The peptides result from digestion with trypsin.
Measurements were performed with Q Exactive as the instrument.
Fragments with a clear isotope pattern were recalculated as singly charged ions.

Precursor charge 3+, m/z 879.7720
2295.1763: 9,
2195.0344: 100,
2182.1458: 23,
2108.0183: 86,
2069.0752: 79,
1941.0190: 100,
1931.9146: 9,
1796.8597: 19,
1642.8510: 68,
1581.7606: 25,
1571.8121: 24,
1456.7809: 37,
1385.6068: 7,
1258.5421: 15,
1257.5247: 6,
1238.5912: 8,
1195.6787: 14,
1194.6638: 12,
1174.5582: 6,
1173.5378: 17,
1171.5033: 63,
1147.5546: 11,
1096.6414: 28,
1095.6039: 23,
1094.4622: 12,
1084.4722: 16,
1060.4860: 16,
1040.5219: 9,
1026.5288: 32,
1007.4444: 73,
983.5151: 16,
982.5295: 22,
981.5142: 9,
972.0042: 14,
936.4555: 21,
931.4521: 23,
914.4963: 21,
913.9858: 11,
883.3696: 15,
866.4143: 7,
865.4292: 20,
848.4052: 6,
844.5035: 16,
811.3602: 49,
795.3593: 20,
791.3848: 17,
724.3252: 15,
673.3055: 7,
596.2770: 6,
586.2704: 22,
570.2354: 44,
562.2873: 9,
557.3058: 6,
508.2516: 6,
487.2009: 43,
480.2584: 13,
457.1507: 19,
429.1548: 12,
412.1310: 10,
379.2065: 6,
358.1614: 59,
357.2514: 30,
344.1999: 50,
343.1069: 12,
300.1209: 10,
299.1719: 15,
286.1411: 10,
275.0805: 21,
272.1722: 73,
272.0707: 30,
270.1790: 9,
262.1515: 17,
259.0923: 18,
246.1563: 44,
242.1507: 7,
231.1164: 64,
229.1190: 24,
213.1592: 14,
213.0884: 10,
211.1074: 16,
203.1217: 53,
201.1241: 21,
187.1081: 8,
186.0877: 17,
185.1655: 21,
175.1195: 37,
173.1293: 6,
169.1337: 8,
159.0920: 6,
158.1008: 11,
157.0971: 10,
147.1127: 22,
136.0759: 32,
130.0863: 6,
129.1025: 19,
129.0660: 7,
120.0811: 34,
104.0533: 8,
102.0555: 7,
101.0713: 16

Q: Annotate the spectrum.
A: 102.0555 -> imm. E, 104.0533 -> imm. M, 120.0811 -> imm. F, 175.1195 -> y1, 203.1217 -> a2, 231.1164 -> b2, 300.1209 -> int. SPD, 344.1999 -> b3, 562.2873 -> y9++, 791.3848 -> y13++, 848.4052 -> y14++, 1147.5546 -> y20++, 1173.5378 -> b21-H2O++, 1238.5912 -> y10, 1581.7606 -> y13, 1642.8510 -> b15, 1796.8597 -> y15, 2108.0183 -> y18, 2195.0344 -> y19

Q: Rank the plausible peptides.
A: MVLVSPDVTNPFVDKDAFEC[+57.0215]VVR
How sure: very high, 99%